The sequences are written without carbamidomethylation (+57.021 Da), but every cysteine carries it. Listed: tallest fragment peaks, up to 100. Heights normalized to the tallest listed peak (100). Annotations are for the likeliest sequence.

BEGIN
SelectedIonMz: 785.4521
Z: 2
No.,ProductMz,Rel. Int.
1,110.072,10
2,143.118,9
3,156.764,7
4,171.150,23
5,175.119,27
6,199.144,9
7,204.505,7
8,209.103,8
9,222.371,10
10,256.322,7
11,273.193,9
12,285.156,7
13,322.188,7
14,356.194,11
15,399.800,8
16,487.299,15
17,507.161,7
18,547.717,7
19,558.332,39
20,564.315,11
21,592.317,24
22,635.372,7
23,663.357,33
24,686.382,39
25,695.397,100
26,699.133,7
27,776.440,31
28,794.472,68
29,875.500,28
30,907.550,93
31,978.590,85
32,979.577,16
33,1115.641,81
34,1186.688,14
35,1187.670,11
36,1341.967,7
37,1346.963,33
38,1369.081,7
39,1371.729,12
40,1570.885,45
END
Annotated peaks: 175.119 y1+ +R | 487.299 y5+ | 558.332 y6+ +A | 695.397 y7+ +H | 794.472 y8+ +V | 907.550 y9+ +L | 978.590 y10+ +A | 1115.641 y11+ +H | 1186.688 y12+ +A | 686.382 y14++ +GQ | 199.144 b2+ +VV | 592.317 b6+ | 663.357 b7+ +A | 776.440 b8+ +L | 875.500 b9+ +V | 171.150 a2+ | 209.103 AH internal | 285.156 VGQ internal | 322.188 HAL internal | 356.194 VGQA internal | 110.072 immonium H
Plausible peptides:
* VVGQAHALVHAGGVVR (99%)
Modifications: none | Molecular formula: C69H116N24O18 | Monoisotopic mass: 1568.8899 Da | Precursor mass error: -0.2 ppm | Bonds covered: 10 of 15 | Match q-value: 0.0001 | Protein's organism: Verticillium dahliae | Neutral mass: 1568.890 Da

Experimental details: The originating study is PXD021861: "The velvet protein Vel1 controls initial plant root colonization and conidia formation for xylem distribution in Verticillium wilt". Derived from Verticillium dahliae JR2. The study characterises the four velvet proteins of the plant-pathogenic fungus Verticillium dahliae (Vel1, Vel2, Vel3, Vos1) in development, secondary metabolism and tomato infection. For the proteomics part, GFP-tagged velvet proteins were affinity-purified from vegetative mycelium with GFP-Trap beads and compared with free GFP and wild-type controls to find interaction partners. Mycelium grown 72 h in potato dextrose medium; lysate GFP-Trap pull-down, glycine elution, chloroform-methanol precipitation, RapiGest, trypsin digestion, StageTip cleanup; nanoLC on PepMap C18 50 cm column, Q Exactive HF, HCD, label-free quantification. Conditions of this sample: strain: JR2; material: mycelium; medium: potato dextrose medium; time: 72 h growth; extract: GFP-Trap affinity pull-down. Enzymatic digestion was performed using trypsin. Mass spectrometer: Q Exactive HF. Where isotope peaks gave a fragment's charge, it was converted to its singly charged m/z.